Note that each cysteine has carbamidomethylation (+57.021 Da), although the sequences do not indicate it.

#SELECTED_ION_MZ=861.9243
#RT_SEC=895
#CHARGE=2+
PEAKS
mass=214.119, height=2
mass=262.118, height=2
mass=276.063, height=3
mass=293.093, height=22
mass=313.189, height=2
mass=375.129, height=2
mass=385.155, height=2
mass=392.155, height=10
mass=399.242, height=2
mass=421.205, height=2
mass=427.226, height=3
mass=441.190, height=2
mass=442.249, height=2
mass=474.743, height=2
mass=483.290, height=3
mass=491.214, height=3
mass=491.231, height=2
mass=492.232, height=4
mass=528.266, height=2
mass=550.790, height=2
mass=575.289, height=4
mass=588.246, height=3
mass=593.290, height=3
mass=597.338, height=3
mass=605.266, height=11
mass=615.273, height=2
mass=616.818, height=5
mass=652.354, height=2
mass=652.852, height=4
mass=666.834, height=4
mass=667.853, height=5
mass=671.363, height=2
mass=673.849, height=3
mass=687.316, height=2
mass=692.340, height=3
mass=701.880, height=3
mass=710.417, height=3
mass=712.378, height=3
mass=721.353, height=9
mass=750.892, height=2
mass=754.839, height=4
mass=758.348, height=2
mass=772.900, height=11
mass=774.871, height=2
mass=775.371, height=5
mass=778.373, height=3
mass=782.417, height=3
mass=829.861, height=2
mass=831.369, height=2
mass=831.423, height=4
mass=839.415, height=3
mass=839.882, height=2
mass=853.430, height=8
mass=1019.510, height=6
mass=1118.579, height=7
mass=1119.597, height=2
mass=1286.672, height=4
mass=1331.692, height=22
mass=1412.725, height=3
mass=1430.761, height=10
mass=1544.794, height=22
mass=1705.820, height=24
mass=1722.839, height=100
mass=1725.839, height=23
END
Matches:
- YKETAQGGLAVNVVNC | 0.99
PTMs: only the fixed ones
Elemental formula: C73H119N21O25S
Monoisotopic mass: 1721.8407 Da
Precursor error: -3.8 ppm
Matched intensity: 67%
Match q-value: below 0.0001
Neutral mass: 1721.834 Da
Order not shown by the fragments: Y1-E3, T4-A5, G8-L9
Identified fragments:
293.093  y2
392.155  y3
491.231  y4
605.266  y5
775.371  y7
421.205  b3
593.290  b5
721.353  b6
778.373  b7
474.743  b9++
1019.510  b10
1118.579  b11
616.818  b12++
1331.692  b13
1430.761  b14
1544.794  b15
772.900  b15++
276.063  y2-NH3
375.129  y3-NH3
588.246  y5-NH3
687.316  y6-NH3
758.348  y7-NH3
575.289  b5-H2O
550.790  b11-H2O++
1412.725  b14-H2O
853.430  precursor-NH3++
1722.839  precursor
214.119  int. VN
427.226  int. NVVN

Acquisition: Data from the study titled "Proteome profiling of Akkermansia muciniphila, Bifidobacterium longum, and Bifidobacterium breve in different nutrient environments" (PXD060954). Sample: Akkermansia muciniphila ATCC BAA-835. Experimental condition: strain: ATCC BAA-835; treatment: monoculture; medium: BHI base medium; material: cell pellet; time: 24 h. The protease here was trypsin. Instrument | timsTOF Pro.